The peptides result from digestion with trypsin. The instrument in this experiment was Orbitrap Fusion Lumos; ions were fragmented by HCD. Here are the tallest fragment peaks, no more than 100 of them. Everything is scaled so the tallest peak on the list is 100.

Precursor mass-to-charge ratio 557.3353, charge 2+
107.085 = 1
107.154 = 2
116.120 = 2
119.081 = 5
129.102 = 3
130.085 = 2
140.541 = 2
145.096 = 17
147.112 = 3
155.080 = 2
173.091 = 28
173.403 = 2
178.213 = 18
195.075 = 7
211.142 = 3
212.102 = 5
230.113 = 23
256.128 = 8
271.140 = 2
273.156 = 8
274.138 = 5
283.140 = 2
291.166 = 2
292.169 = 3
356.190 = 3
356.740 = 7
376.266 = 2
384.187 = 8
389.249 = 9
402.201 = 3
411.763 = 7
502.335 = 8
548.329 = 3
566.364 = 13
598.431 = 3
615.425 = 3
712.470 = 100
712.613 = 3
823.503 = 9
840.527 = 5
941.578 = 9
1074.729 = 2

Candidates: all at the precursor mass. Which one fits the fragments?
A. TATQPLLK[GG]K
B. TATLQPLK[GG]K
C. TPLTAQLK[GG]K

A fits best. Looking at matched b and y ions, we get 11 for A, 7 for B and 3 for C.

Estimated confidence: 0.99
Peak annotations: 129.102 -> y1-H2O; 130.085 -> y1-NH3; 145.096 -> a2; 147.112 -> y1; 155.080 -> b2-H2O; 173.091 -> b2; 211.142 -> PL internal; 212.102 -> TQ-H2O internal; 230.113 -> TQ internal; 256.128 -> b3-H2O; 274.138 -> b3; 356.740 -> y5²⁺; 384.187 -> b4-H2O; 389.249 -> y2; 402.201 -> b4; 502.335 -> y3; 548.329 -> p-H2O²⁺; 566.364 -> PLLK[GG] internal; 615.425 -> y4; 712.470 -> y5; 823.503 -> y6-NH3; 840.527 -> y6; 941.578 -> y7